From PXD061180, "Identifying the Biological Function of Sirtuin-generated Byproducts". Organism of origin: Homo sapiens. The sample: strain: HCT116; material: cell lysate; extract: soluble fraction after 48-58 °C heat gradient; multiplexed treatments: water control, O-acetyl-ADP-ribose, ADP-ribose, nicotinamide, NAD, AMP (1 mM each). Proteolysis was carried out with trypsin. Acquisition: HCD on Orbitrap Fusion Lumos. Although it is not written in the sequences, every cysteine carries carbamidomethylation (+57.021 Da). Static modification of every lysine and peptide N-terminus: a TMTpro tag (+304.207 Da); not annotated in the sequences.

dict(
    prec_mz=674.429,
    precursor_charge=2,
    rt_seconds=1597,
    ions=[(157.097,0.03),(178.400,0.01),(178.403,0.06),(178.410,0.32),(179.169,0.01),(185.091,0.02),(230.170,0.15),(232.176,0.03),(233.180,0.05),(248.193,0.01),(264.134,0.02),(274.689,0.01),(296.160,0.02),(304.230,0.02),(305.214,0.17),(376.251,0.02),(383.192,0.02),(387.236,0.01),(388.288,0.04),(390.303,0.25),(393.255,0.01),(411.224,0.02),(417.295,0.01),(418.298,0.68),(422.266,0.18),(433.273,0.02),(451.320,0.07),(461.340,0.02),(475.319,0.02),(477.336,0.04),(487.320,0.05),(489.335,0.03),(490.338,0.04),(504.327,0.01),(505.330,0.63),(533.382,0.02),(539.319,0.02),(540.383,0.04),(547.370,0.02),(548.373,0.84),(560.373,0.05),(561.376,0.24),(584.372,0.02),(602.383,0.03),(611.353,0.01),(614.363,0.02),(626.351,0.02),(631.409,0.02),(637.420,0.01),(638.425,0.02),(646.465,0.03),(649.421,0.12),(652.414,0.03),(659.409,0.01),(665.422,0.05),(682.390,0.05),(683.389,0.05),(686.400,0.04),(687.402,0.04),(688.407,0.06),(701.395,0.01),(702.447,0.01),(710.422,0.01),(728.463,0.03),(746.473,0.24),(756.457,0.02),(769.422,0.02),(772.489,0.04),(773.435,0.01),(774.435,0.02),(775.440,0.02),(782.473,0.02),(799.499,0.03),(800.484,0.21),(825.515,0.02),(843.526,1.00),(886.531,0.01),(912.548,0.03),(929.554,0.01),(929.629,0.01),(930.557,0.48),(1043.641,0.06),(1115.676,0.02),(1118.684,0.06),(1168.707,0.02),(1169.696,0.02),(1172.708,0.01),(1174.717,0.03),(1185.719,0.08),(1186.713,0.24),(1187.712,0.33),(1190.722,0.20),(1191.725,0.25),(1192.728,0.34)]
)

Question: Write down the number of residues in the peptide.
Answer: It contains 7 residues.

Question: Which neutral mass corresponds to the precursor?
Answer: With 1.00728 as the proton mass, (m/z − 1.00728) × 2 = 1346.843 Da.

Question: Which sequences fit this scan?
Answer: ISPPTPK
Confidence: 99%

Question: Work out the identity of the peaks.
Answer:
157.10	internal SP-CO
185.09	internal SP
296.16	internal PPT
305.21	intact tag
383.19	internal SPPT
390.30	a1
418.30	b1
422.27	y5++
451.32	y1
477.34	a2
487.32	b2-H2O
505.33	b2
548.37	y2
584.37	b3-H2O
602.38	b3
631.41	y3-H2O
649.42	y3
665.42	p-H2O++
728.46	y4-H2O
746.47	y4
772.49	a5
782.47	b5-H2O
800.48	b5
825.52	y5-H2O
843.53	y5
912.55	y6-H2O
930.56	y6

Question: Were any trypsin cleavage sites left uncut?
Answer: The peptide contains none.

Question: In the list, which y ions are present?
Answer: y1, y2, y3, y4, y5 and y6.